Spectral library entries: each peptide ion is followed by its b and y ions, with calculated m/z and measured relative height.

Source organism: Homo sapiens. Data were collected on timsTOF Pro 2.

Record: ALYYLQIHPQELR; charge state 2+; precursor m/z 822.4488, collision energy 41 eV
(642.357 : 100) "y(5)+"
(624.339 : 82) "b(5)+"
(779.416 : 78) "y(6)+"
(892.500 : 70) "y(7)+"
(348.192 : 60) "b(3)+"
(752.398 : 48) "b(6)+"
(1133.643 : 45) "y(9)+"
(1296.706 : 38) "y(10)+"
(865.482 : 32) "b(7)+"
(1459.769 : 30) "y(11)+"
(511.255 : 28) "b(4)+"
(1002.541 : 28) "b(8)+"
(1020.559 : 12) "y(8)+"
(1356.695 : 12) "b(11)+"
(1227.652 : 11) "b(10)+"

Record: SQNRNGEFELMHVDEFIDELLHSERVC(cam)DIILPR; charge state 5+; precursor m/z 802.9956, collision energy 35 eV
(967.429 : 100) "b(16)++"
(1081.484 : 100) "b(18)++"
(860.980 : 81) "y(14)++"
(747.896 : 79) "y(12)++"
(531.734 : 76) "b(9)++"
(588.276 : 75) "b(10)++"
(1259.089 : 74) "b(21)++"
(722.325 : 71) "b(12)++"
(1023.971 : 67) "b(17)++"
(385.256 : 65) "y(3)+"
(611.424 : 64) "y(5)+"
(679.366 : 64) "y(11)++"
(925.501 : 60) "y(15)++"
(493.279 : 54) "y(8)++"
(804.438 : 46) "y(13)++"
(1202.547 : 39) "b(20)++"
(771.860 : 38) "b(13)++"
(726.451 : 36) "y(6)+"
(983.015 : 36) "y(16)++"
(1113.091 : 36) "y(18)++"
(1146.005 : 36) "b(19)++"
(1235.126 : 36) "y(20)++"
(1306.584 : 32) "b(11)+"
(393.678 : 31) "b(7)++"
(486.242 : 31) "b(4)+"
(893.894 : 31) "b(15)++"
(1175.544 : 18) "b(10)+"
(1039.557 : 17) "y(17)++"
(498.340 : 15) "y(4)+"
(786.349 : 15) "b(7)+"
(1062.460 : 15) "b(9)+"
(635.850 : 14) "y(10)++"
(1284.660 : 14) "y(21)++"

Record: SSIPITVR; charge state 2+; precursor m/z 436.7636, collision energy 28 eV
(585.372 : 100) "y(5)+"
(375.235 : 39) "y(3)+"
(274.187 : 18) "y(2)+"
(488.319 : 10) "y(4)+"
(698.456 : 4) "y(6)+"

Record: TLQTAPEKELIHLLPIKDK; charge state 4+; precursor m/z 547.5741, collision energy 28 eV
(788.477 : 100) "y(13)++"
(713.456 : 89) "y(6)+"
(723.956 : 71) "y(12)++"
(826.540 : 71) "y(7)+"
(390.235 : 67) "y(3)+"
(556.303 : 55) "b(10)++"
(600.372 : 40) "y(5)+"
(444.245 : 20) "b(4)+"
(659.908 : 18) "y(11)++"
(963.599 : 18) "y(8)+"

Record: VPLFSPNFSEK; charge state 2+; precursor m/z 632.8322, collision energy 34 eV
(808.384 : 100) "y(7)+"
(510.256 : 91) "y(4)+"
(1068.536 : 87) "y(9)+"
(955.452 : 86) "y(8)+"
(363.187 : 84) "y(3)+"
(544.313 : 64) "b(5)+"
(902.477 : 60) "b(8)+"
(721.352 : 55) "y(6)+"
(310.213 : 45) "b(3)+"
(624.299 : 36) "y(5)+"
(755.409 : 31) "b(7)+"
(457.281 : 13) "b(4)+"
(1165.589 : 13) "y(10)+"

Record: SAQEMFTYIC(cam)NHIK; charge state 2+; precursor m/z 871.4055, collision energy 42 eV
(547.218 : 100) "b(5)+"
(287.135 : 96) "b(3)+"
(671.329 : 89) "y(5)+"
(397.256 : 69) "y(3)+"
(416.178 : 57) "b(4)+"
(511.299 : 57) "y(4)+"
(1195.593 : 48) "y(9)+"
(784.413 : 33) "y(6)+"
(947.477 : 33) "y(7)+"
(1455.676 : 31) "y(11)+"
(1048.524 : 15) "y(8)+"
(694.286 : 13) "b(6)+"
(1071.482 : 13) "b(9)+"
(1326.633 : 13) "y(10)+"

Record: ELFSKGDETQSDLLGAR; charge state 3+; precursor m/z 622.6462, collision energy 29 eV
(731.405 : 100) "y(7)+"
(644.373 : 89) "y(6)+"
(303.168 : 80) "b(5)++"
(906.420 : 67) "b(8)+"
(416.262 : 65) "y(4)+"
(529.346 : 64) "y(5)+"
(868.944 : 58) "y(16)++"
(243.134 : 57) "b(2)+"
(453.714 : 53) "b(8)++"
(568.267 : 49) "b(10)++"
(1089.553 : 48) "y(10)+"
(602.794 : 42) "y(11)++"
(303.178 : 37) "y(3)+"
(859.463 : 35) "y(8)+"
(960.511 : 32) "y(9)+"
(265.176 : 26) "y(5)++"
(1007.468 : 25) "b(9)+"
(812.402 : 24) "y(15)++"
(725.838 : 16) "b(13)++"
(246.156 : 12) "y(2)+"
(1261.602 : 12) "y(12)+"

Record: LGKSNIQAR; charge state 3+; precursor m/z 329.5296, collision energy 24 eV
(688.374 : 100) "y(6)+"
(246.156 : 75) "y(2)+"
(374.215 : 39) "y(3)+"
(601.342 : 38) "y(5)+"
(371.216 : 36) "b(7)++"
(487.299 : 23) "y(4)+"
(408.738 : 22) "y(7)++"
(386.240 : 21) "b(4)+"
(500.283 : 10) "b(5)+"

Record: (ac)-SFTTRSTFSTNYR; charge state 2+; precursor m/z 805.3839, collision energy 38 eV
(338.182 : 100) "y(2)+"
(640.305 : 95) "y(5)+"
(553.273 : 52) "y(4)+"
(277.118 : 44) "b(2)+"
(1158.543 : 44) "b(10)+"
(722.347 : 41) "b(6)+"
(1131.554 : 36) "y(9)+"
(787.373 : 34) "y(6)+"
(975.453 : 27) "y(8)+"
(635.315 : 24) "b(5)+"
(888.421 : 15) "y(7)+"
(1272.585 : 13) "b(11)+"
(1435.649 : 13) "b(12)+"

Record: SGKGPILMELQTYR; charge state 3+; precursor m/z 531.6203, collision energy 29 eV
(567.289 : 100) "y(4)+"
(540.314 : 84) "b(6)+"
(680.373 : 82) "y(5)+"
(809.415 : 75) "y(6)+"
(392.723 : 48) "b(8)++"
(439.230 : 43) "y(3)+"
(653.398 : 41) "b(7)+"
(940.456 : 38) "y(7)+"
(784.439 : 22) "b(8)+"
(327.203 : 21) "b(7)++"
(913.481 : 19) "b(9)+"
(338.182 : 18) "y(2)+"

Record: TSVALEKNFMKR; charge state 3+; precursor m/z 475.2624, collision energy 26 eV
(472.277 : 100) "b(5)+"
(568.816 : 95) "y(9)++"
(533.297 : 71) "y(8)++"
(1136.625 : 69) "y(9)+"
(952.503 : 68) "y(7)+"
(1065.587 : 67) "y(8)+"
(823.461 : 61) "y(6)+"
(695.366 : 58) "y(5)+"
(288.155 : 49) "b(3)+"
(476.755 : 49) "y(7)++"
(618.350 : 49) "y(10)++"
(303.214 : 46) "y(2)+"
(434.254 : 45) "y(3)+"
(422.232 : 43) "b(8)++"
(348.187 : 41) "y(5)++"
(661.866 : 29) "y(11)++"
(412.234 : 24) "y(6)++"
(581.323 : 24) "y(4)+"

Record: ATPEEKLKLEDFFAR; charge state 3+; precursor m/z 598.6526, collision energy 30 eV
(784.362 : 100) "y(6)+"
(656.325 : 91) "b(6)+"
(633.864 : 90) "y(10)++"
(540.293 : 77) "y(4)+"
(570.319 : 68) "b(10)++"
(1395.763 : 42) "y(11)+"
(698.385 : 41) "y(11)++"
(513.274 : 39) "y(8)++"
(393.224 : 38) "y(3)+"
(811.433 : 35) "y(13)++"
(1139.631 : 35) "b(10)+"
(897.446 : 32) "y(7)+"
(1025.542 : 30) "y(8)+"
(655.320 : 17) "y(5)+"
(1138.625 : 16) "y(9)+"

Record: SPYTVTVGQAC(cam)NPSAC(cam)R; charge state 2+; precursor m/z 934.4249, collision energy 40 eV
(590.271 : 100) "y(5)+"
(335.150 : 98) "y(2)+"
(805.409 : 89) "b(8)+"
(1120.462 : 76) "y(10)+"
(864.345 : 74) "y(7)+"
(1164.535 : 71) "b(11)+"
(449.203 : 67) "b(4)+"
(406.187 : 62) "y(3)+"
(548.271 : 60) "b(5)+"
(649.319 : 57) "b(6)+"
(493.219 : 52) "y(4)+"
(935.382 : 45) "y(8)+"
(1320.578 : 39) "y(12)+"
(1219.531 : 38) "y(11)+"
(1683.758 : 34) "y(15)+"
(748.388 : 28) "b(7)+"
(1063.441 : 25) "y(9)+"
(1520.694 : 22) "y(14)+"
(933.468 : 12) "b(9)+"
(1278.578 : 12) "b(12)+"
(348.155 : 11) "b(3)+"
(704.314 : 11) "y(6)+"
(1004.505 : 11) "b(10)+"
(1419.647 : 11) "y(13)+"

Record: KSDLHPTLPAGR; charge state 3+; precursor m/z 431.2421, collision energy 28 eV
(400.230 : 100) "y(4)+"
(711.415 : 58) "y(7)+"
(495.274 : 40) "b(9)++"
(232.140 : 37) "y(2)+"
(356.211 : 34) "y(7)++"
(614.362 : 34) "y(6)+"
(390.206 : 33) "b(7)++"
(581.304 : 31) "b(5)+"
(848.474 : 21) "y(8)+"
(582.312 : 19) "y(11)++"
(303.178 : 17) "y(3)+"
(513.314 : 16) "y(5)+"
(444.245 : 8) "b(4)+"